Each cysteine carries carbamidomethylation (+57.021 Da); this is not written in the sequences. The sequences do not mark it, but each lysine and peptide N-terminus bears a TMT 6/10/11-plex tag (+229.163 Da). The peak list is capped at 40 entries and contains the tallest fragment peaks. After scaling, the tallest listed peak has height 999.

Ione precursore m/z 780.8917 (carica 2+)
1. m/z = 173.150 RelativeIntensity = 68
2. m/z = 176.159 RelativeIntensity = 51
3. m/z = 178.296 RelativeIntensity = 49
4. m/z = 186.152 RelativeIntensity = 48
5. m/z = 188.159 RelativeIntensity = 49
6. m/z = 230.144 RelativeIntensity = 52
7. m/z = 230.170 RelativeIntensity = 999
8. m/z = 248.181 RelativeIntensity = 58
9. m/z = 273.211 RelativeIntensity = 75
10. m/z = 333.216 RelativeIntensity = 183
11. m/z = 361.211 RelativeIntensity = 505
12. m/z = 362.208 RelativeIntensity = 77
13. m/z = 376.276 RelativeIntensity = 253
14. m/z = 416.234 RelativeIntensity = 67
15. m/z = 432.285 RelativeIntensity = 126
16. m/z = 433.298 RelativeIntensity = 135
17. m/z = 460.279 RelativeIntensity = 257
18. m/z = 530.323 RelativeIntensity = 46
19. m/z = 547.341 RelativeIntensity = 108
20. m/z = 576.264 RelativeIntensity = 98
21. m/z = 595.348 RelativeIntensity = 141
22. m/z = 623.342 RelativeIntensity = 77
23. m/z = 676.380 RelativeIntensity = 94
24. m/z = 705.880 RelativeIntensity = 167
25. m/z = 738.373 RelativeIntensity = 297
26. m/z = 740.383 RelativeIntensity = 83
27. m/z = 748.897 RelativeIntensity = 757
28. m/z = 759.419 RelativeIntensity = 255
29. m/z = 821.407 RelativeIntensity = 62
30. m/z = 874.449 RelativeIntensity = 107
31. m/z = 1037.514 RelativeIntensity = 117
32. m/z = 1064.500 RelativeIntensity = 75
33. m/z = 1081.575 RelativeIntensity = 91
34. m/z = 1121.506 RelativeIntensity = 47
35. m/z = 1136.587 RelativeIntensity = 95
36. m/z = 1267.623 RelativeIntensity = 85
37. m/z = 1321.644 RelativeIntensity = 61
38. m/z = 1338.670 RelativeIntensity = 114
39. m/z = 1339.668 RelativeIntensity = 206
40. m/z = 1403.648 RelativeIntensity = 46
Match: MVYDM[+15.9949]ENGK - near certain
Formula: C61[13C]8H111N13[15N]2O21S2 | Mass error: -2.6 ppm | Protein match: Nicastrin (Ncstn, P57716) | Protein positions: 342-350 | Organism: Mus musculus | Neutral mass: 1559.769 Da | Order not fixed by the main ion series: none
Matched peaks: 230.170 tag ion | 333.216 a(1) | 361.211 b(1) | 376.276 y(1) | 432.285 a(2) | 433.298 y(2) | 460.279 b(2) | 547.341 y(3) | 595.348 a(3) | 623.342 b(3) | 676.380 y(4) | 738.373 b(4) | 748.897 prec-64^2 | 759.419 y(5)-64 | 821.407 b(5)-64 | 874.449 y(6)-64 | 1037.514 y(7)-64 | 1121.506 b(8)-64

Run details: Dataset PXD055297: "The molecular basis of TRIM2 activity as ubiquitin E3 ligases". Species in the dataset: Homo sapiens and Mus musculus. Sample details: method: TMT isobaric labelling, high pH reversed-phase fractionation, nanoLC-MS/MS DDA; fraction: fraction 11. Enzyme used for proteolysis: trypsin. Fragment ions were generated by HCD.